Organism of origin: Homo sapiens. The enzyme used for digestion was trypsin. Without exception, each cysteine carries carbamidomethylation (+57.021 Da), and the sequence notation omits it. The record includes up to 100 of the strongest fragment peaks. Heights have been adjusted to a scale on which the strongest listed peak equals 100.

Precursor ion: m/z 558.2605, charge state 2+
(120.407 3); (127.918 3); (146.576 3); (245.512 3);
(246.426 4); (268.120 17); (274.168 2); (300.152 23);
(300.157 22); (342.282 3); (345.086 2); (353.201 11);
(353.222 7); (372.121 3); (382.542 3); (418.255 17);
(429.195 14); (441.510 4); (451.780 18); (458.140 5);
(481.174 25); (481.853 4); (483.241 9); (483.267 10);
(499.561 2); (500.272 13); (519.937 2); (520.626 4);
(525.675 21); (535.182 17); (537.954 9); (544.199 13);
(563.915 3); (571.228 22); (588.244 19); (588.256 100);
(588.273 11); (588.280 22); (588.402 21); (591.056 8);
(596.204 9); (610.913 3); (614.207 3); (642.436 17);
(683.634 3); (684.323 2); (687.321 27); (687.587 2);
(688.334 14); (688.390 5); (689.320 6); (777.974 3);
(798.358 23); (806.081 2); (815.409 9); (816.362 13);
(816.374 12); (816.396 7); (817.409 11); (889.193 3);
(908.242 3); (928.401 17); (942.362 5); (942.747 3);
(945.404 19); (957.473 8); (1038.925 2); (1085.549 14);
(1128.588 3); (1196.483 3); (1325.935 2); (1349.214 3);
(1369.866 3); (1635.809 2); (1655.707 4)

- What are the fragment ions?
  * 588.256 = y(4)
* 687.321 = y(5) +V
* 816.362 = y(6) +E
* 945.404 = y(7) +E
* 300.157 = b(3) +GIE
* 429.195 = b(4) +E
* 571.228 = y(4)-NH3
* 798.358 = y(6)-H2O

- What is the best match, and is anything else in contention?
    GIEEVGIY[Phospho]R: 99%

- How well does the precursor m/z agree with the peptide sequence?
  Compared with the calculated m/z (558.2603), the error amounts to +0.4 ppm.

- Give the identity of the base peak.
  That peak, m/z 588.256, is y(4): the last 4 residues (GIYR), charge 1+.

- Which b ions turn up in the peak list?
  b3 and b4.